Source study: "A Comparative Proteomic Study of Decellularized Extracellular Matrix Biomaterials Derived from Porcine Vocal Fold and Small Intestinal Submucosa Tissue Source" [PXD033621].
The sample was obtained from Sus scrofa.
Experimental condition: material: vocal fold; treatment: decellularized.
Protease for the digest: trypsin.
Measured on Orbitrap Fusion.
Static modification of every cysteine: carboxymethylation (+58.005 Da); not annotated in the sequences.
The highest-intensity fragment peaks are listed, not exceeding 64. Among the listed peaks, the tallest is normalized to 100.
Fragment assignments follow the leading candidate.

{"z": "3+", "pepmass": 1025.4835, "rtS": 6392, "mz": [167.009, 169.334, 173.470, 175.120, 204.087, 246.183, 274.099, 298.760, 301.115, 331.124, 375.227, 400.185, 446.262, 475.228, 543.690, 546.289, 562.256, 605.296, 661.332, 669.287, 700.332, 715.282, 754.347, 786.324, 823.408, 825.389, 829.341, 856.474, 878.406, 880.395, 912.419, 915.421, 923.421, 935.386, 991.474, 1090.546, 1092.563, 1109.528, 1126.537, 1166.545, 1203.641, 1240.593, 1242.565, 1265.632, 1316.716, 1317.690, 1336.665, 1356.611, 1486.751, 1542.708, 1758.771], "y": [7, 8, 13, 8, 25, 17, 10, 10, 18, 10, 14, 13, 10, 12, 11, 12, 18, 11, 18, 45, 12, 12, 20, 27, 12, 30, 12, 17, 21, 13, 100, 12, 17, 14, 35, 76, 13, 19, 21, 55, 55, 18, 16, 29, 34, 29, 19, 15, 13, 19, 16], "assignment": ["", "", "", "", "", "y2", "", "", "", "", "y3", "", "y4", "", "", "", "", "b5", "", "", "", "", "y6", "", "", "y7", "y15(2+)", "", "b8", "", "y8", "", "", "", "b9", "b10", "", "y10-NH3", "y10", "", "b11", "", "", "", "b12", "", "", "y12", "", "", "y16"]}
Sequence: KYPTDGSEIVLLTDGEDN(deam)TISACFAEVK
Confidence: moderate, 75%
Neutral mass: 3073.429 Da